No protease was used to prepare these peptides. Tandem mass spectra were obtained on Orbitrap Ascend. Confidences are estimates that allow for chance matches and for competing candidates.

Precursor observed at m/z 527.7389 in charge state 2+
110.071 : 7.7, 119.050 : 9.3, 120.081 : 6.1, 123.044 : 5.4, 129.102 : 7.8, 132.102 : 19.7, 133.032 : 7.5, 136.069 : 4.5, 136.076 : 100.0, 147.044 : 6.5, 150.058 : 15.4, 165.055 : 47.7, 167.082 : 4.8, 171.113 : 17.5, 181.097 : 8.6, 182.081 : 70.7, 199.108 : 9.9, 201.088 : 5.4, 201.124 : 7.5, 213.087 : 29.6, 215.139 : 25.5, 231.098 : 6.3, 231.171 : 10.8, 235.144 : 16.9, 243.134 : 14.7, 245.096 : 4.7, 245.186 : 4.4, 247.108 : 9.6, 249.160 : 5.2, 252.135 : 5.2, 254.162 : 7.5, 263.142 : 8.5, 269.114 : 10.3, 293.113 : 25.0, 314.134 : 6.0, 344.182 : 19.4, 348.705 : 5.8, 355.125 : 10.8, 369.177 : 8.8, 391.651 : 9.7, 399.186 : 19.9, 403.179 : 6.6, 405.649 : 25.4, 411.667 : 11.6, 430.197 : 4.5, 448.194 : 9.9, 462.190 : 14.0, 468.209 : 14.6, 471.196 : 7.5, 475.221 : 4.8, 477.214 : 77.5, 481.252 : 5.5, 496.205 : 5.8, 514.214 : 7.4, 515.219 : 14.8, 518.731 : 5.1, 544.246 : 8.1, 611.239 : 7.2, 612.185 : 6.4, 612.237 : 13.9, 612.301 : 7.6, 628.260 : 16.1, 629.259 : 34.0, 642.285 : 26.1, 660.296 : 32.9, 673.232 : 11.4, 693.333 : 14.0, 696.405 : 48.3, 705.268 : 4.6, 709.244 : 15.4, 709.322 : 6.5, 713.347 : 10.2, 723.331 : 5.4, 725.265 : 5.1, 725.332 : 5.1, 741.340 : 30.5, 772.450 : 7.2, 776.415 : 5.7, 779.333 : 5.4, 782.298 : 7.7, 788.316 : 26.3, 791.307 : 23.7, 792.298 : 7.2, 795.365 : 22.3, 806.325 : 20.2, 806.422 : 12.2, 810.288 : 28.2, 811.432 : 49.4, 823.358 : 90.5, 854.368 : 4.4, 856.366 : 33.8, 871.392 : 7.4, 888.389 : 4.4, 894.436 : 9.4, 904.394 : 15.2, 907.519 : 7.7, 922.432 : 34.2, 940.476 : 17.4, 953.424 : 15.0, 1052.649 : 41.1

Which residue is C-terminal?
Leucine or isoleucine (L/I).

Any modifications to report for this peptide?
No modification to report.

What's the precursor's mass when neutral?
Result 1053.463 Da; calc: (m/z − 1.00728) × 2.

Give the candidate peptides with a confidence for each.
TPDEDDHLL - almost certain, 99%

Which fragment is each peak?
immonium H	110.071
y1	132.102
a2	171.113
b2-18	181.097
b2	199.108
y2	245.186
b3	314.134
b7^2+	405.649
b8^2+	462.190
y8-18^2+	468.209
y8^2+	477.214
precursor-18^2+	518.731
y5	612.301
b6	673.232
internal-PDEDDH	709.244
y6-18	723.331
y6	741.340
a7	782.298
b7	810.288
y7	856.366
y8	953.424

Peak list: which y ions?
y1, y2, y5, y6, y7 and y8.